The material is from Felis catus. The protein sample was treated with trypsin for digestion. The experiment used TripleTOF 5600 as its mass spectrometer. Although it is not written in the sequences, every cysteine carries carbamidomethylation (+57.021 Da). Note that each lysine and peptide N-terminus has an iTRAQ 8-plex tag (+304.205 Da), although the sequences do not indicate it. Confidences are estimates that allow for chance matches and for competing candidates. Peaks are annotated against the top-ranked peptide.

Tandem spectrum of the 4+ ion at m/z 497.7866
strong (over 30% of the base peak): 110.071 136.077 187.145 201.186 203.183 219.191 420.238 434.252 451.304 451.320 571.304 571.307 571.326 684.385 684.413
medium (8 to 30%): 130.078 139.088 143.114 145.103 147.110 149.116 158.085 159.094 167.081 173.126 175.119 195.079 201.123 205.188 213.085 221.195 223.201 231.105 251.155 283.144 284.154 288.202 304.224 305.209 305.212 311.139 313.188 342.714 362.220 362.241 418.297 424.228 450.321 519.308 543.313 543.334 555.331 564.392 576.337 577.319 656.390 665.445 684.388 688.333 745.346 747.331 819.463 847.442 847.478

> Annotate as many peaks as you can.
451.32 y1, 564.39 y2, 665.45 y3, 571.33 y7++, 434.25 b1, 571.31 b2, 684.39 b3, 847.48 b4, 424.23 b4++, 543.31 a2, 656.39 a3, 819.46 a4, 110.07 immonium H, 136.08 immonium Y, 305.21 tag ion

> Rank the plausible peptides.
1. EHLYFETVTIK - very high, 99%

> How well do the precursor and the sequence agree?
That is an error of -3.4 ppm, since the calculated m/z is 497.7883.